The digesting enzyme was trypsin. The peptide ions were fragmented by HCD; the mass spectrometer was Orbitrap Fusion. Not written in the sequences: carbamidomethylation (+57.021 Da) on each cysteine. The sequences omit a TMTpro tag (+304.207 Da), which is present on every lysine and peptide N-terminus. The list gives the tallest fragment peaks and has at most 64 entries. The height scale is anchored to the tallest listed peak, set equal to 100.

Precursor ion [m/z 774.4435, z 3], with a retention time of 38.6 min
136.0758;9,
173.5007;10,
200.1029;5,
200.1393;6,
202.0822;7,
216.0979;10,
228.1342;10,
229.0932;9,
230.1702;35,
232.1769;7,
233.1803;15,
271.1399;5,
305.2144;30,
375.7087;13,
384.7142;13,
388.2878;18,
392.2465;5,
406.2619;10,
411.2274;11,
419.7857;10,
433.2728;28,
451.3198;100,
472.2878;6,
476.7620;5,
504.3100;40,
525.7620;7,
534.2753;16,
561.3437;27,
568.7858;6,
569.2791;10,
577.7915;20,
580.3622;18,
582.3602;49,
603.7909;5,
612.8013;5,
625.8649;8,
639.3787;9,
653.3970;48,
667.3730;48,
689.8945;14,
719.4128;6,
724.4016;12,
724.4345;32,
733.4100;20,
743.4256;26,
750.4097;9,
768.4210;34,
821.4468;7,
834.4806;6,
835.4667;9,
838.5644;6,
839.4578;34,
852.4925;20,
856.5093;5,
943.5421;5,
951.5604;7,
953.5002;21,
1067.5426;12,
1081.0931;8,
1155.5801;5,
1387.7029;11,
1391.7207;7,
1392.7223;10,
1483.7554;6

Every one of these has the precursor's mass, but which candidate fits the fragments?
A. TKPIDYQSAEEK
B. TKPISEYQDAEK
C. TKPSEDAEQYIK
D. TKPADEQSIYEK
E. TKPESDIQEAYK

Option: D; peptide: TKPADEQSIYEK. b and y ions that find a matching peak: 7 for A, 6 for B, 5 for C, 13 for D and 5 for E.

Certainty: firm, 99%
Assignments: 451.3198 -> y1 +K; 580.3622 -> y2 +E; 743.4256 -> y3 +Y; 856.5093 -> y4 +I; 943.5421 -> y5 +S; 1483.7554 -> y10; 406.2619 -> b1 +T; 838.5644 -> b2 +K; 419.7857 -> b2^2+; 561.3437 -> b5^2+ +PAD; 625.8649 -> b6^2+ +E; 689.8945 -> b7^2+ +Q; 733.4100 -> b8^2+ +S; 724.4016 -> b8-18^2+; 136.0758 -> imm. Y; 305.2144 -> tag ion